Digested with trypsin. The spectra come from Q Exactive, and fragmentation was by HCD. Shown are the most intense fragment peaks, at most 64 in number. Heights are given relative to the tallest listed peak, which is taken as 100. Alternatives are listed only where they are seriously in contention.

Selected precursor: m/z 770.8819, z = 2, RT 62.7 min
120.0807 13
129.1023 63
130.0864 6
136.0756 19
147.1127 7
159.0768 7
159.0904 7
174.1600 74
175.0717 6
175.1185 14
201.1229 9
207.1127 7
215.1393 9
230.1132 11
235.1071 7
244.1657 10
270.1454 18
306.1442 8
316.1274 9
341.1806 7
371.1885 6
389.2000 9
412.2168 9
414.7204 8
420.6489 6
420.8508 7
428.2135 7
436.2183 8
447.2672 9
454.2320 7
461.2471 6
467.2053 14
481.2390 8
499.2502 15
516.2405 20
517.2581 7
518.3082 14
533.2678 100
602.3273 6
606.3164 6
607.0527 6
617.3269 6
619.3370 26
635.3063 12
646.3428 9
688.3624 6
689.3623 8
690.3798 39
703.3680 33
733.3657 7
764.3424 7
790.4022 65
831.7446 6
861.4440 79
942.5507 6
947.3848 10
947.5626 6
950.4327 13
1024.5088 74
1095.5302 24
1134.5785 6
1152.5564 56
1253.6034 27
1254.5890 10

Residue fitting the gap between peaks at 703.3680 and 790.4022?
The distance between the peaks is 87.0342, which fits the residue mass of serine (S), 87.0320.

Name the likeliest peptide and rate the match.
SSLTGAYASGIPSSSR, probability 99%

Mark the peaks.
immonium Y = 136.0756 | int(TG) = 159.0768 | b2 = 175.0717 | y1 = 175.1185 | int(SL) = 201.1229 | int(AY-CO) = 207.1127 | int(LT) = 215.1393 | int(TGA) = 230.1132 | int(AY) = 235.1071 | b3-H2O = 270.1454 | int(AYA) = 306.1442 | b4-H2O = 371.1885 | b4 = 389.2000 | b5-H2O = 428.2135 | y4 = 436.2183 | b6-H2O = 499.2502 | y5-NH3 = 516.2405 | b6 = 517.2581 | y5 = 533.2678 | y6 = 646.3428 | y7 = 703.3680 | b8-H2O = 733.3657 | y8 = 790.4022 | y9 = 861.4440 | y10 = 1024.5088 | y11 = 1095.5302 | y12 = 1152.5564 | y13 = 1253.6034

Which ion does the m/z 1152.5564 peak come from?
m/z 1152.5564 represents y12, namely the last 12 residues (GAYASGIPSSSR), charge 1+.

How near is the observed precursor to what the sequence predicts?
Using the theoretical m/z of 770.8837, one obtains an error of -2.4 ppm.

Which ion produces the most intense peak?
m/z 533.2678 is identified as y5, representing the last 5 residues (PSSSR), charge 1+.